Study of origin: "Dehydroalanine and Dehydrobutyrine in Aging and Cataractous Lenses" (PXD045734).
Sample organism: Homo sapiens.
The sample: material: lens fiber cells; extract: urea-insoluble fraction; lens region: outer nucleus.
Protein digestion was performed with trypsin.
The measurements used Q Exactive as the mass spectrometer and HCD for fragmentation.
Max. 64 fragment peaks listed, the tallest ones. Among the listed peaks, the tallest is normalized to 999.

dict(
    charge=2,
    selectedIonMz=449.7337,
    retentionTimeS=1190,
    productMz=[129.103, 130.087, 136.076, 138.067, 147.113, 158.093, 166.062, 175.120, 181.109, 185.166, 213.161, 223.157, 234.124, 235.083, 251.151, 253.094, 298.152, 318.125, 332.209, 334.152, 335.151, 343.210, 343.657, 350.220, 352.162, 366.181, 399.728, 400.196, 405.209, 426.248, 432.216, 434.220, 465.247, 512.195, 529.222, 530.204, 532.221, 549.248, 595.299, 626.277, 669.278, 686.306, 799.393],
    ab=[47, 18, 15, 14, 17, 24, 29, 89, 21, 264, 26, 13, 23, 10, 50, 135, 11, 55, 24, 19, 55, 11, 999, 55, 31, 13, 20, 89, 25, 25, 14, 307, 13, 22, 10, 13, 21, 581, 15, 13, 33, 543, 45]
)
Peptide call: VIHDVC(+57.02)R - almost certain, 99%
Chemical formula: C37H63N13O11S
Calculated monoisotopic mass: 897.4491 Da
Precursor error: +4.2 ppm
Protein: Fibrillin-1 (FBN1, P35555)
Position in protein: 2408-2414
Protein's organism: Homo sapiens
Ion assignments: y5^2+ at 343.66, y4 at 549.25, y5 at 686.31, y3 at 434.22, a2 at 185.17, int HD at 253.09, y6^2+ at 400.20, y1 at 175.12, b3 at 350.22, y2 at 335.15, y2-NH3 at 318.13, int IH at 251.15, y6 at 799.39, y5-NH3 at 669.28, int HDV at 352.16, b2 at 213.16, b3-H2O at 332.21, y1-NH3 at 158.09, int HDVC(+57.02) at 512.20, y4-NH3 at 532.22, int IHD at 366.18, b4 at 465.25, int IH-CO at 223.16